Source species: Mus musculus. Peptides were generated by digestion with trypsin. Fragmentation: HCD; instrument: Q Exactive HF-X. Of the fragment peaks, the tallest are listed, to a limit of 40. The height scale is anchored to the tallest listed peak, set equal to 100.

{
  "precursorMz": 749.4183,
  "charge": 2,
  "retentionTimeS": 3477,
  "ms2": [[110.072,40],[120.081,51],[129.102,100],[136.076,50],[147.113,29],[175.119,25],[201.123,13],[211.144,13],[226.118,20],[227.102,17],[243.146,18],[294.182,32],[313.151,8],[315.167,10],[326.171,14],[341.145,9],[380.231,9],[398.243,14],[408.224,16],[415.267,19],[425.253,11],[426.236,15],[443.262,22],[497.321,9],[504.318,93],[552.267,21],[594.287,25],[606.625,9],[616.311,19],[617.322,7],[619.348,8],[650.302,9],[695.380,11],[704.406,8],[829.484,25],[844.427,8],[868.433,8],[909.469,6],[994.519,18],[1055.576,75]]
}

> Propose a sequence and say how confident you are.
* KNSIPEPIDPLFK [0.99]

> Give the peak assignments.
| m/z | ion |
|---|---|
| 120.081 | imm F |
| 129.102 | y1-H2O |
| 147.113 | y1 |
| 201.123 | int SI |
| 211.144 | int IP |
| 226.118 | b2-NH3 |
| 227.102 | int PE |
| 243.146 | b2 |
| 294.182 | y2 |
| 313.151 | b3-NH3 |
| 315.167 | int NSI |
| 326.171 | int PID |
| 415.267 | a4 |
| 425.253 | b4-H2O |
| 426.236 | b4-NH3 |
| 443.262 | b4 |
| 504.318 | y4 |
| 552.267 | int PEPID |
| 619.348 | y5 |
| 829.484 | y7 |
| 994.519 | b9 |
| 1055.576 | y9 |

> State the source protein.
E3 SUMO-protein ligase RanBP2 (Ranbp2, Q9ERU9), residues 619 to 631.